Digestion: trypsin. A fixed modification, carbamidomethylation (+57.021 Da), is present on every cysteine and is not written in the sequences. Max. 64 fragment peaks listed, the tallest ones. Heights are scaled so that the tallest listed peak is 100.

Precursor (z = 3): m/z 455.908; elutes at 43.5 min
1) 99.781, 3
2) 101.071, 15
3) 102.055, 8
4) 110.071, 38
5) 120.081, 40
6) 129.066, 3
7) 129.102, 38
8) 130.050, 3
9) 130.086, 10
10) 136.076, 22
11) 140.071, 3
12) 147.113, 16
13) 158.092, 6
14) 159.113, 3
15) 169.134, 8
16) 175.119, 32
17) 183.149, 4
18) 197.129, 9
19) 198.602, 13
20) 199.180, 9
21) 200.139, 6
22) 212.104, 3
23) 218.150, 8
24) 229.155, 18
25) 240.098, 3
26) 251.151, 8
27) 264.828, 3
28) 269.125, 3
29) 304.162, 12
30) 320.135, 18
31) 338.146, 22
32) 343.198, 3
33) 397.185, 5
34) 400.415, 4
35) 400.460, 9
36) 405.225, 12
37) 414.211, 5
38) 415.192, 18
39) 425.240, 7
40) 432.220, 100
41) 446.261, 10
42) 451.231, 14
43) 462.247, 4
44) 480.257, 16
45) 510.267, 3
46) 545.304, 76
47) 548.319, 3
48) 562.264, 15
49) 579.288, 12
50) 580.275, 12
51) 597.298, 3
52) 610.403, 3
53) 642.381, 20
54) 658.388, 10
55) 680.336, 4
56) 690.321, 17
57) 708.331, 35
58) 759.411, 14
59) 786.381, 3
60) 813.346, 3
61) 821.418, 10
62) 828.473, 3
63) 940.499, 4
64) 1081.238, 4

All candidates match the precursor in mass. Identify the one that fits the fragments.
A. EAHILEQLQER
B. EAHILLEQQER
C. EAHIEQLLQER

Pick C, EAHIEQLLQER. Counting the matched b and y ions gives 7 for A, 5 for B and 10 for C.

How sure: 0.99
Fragment assignments:
mz,ion
175.119,y(1)
304.162,y(2)
432.220,y(3)
545.304,y(4)
658.388,y(5)
338.146,b(3)
451.231,b(4)
580.275,b(5)
708.331,b(6)
821.418,b(7)
158.092,y(1)-NH3
414.211,y(3)-H2O
415.192,y(3)-NH3
320.135,b(3)-H2O
562.264,b(5)-H2O
690.321,b(6)-H2O
102.055,a(1)
680.336,a(6)
251.151,int HI
101.071,imm. Q
110.071,imm. H